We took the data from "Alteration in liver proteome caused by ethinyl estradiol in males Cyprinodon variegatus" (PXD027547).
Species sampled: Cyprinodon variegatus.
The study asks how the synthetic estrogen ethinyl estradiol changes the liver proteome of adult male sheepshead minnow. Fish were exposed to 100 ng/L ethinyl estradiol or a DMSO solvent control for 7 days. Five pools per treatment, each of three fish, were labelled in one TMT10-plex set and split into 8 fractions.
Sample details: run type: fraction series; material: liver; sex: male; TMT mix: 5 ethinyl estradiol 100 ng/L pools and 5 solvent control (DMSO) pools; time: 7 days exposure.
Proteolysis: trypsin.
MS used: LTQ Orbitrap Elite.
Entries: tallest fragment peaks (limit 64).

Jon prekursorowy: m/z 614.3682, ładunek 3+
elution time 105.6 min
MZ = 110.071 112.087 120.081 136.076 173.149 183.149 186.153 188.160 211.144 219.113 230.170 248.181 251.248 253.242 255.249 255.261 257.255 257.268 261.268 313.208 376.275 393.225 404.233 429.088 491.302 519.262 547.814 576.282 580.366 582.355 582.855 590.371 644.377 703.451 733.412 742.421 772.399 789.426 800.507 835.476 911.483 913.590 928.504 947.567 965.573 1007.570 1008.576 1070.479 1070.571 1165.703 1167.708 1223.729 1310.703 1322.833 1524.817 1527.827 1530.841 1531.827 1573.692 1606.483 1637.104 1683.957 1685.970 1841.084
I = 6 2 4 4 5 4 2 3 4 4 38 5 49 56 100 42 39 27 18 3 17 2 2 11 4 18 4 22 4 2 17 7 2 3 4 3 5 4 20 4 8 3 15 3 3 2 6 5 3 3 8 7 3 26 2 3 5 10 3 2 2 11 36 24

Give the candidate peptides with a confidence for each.
[TMT6plex]-SSDGPVRLPIVDK[TMT6plex] 0.99

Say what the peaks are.
230.17 tag ion | 1322.83 y10 | 1841.08 prec | 576.28 b4 | 800.51 y5 | 519.26 b3 | 376.28 y1 | 928.50 b7 | 911.48 b7-NH3 | 590.37 y3 | 772.40 b6 | 491.30 y2 | 733.41 b12 2+ | 913.59 y6 | 703.45 y4 | 404.23 b2 | 112.09 immonium R-NH3

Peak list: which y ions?
y1, y2, y3, y4, y5, y6 and y10.

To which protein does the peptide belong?
G1 to S phase transition 1 (GSPT1, A0A3Q2C9P2), residues 384 to 396.

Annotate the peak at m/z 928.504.
The peak at m/z 928.504 is the ion b7, which here means the first 7 residues (SSDGPVR), charge 1+.

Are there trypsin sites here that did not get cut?
1 found, after R7.